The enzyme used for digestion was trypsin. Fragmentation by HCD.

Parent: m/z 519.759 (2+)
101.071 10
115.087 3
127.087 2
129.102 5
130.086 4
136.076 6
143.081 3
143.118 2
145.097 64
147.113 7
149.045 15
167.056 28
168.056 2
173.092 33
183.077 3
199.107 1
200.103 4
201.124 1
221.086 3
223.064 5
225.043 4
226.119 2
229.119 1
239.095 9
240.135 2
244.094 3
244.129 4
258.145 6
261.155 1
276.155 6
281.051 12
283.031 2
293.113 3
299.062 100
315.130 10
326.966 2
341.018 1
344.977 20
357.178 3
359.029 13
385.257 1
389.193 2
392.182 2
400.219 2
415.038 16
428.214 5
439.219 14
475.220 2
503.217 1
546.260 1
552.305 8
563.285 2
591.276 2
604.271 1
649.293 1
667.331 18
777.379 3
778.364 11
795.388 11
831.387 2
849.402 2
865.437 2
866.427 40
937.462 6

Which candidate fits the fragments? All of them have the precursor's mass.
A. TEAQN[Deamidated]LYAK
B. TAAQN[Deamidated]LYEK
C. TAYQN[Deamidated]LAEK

The answer is B, TAAQN[Deamidated]LYEK. Counting the matched b and y ions gives 2 for A, 10 for B and 5 for C.

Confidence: 0.99
Ion assignments: 147.113 is y1 +K, 276.155 is y2 +E, 439.219 is y3 +Y, 552.305 is y4 +L, 667.331 is y5 +N[Deamidated], 795.388 is y6 +Q, 866.427 is y7 +A, 937.462 is y8 +A, 173.092 is b2 +TA, 244.129 is b3 +A, 129.102 is y1-H2O, 130.086 is y1-NH3, 258.145 is y2-H2O, 777.379 is y6-H2O, 778.364 is y6-NH3, 389.193 is y6-H2O²⁺, 849.402 is y7-NH3, 226.119 is b3-H2O, 145.097 is a2, 115.087 is internal AA-CO, 143.081 is internal AA, 200.103 is internal AQ, 201.124 is internal N[Deamidated]L-CO, 229.119 is internal N[Deamidated]L, 244.094 is internal QN[Deamidated], 293.113 is internal YE, 315.130 is internal AQN[Deamidated], 357.178 is internal QN[Deamidated]L, 392.182 is internal N[Deamidated]LY, 428.214 is internal AQN[Deamidated]L, 101.071 is Q immonium, 136.076 is Y immonium